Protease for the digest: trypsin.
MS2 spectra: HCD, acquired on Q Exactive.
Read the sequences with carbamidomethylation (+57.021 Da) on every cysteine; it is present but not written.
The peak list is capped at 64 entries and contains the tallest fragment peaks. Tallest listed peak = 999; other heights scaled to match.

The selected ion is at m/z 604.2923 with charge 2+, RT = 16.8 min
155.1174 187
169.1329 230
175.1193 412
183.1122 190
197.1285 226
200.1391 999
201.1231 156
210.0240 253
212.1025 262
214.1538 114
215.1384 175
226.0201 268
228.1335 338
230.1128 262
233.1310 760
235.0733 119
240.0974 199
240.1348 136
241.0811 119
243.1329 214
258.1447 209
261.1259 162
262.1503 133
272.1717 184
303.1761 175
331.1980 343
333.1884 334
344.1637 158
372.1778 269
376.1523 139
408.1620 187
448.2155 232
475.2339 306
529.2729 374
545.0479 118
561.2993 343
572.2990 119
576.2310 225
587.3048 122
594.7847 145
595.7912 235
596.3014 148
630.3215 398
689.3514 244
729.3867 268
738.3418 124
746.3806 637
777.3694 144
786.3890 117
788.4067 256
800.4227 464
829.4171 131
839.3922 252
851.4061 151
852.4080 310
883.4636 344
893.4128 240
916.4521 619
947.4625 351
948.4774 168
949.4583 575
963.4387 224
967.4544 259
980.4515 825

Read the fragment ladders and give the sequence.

The 2+ precursor at m/z 604.2923 corresponds to a neutral mass of 1206.570 Da.

For the y series, read from the C-terminus and start from water plus a proton (19.018):
y1 175.1193: +156.1015 = R
y2 262.1503: +87.0310 = S
y3 333.1884: +71.0381 = A
y4 448.2155: +115.0271 = D
y5 561.2993: +113.0838 = L/I
y6 689.3514: +128.0521 = Q
y7 746.3806: +57.0292 = G
y8 893.4128: +147.0322 = M(+15.99)
y9 980.4515: +87.0387 = S
Interval from the last y ion to the full peptide (MH+): 227.13 = tentatively A + R, or L/I + N, or Q + V, order unknown

Putting the steps together: {227.13}SM[+15.9949]GQLDASR. This is not a full sequence. L is written for L/I.

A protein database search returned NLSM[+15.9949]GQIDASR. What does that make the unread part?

227.13 = NL (calculated 227.127)
The whole peptide comes to 1206.566 Da, against 1206.570 measured.

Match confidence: 0.99
Marked peaks: y1 = 175.1193, a2 = 200.1391, b2 = 228.1335, y2 = 262.1503, y3 = 333.1884, y4 = 448.2155, y5 = 561.2993, y6 = 689.3514, y7 = 746.3806, y8-CH4SO = 829.4171, y8 = 893.4128, y9-CH4SO = 916.4521, y9 = 980.4515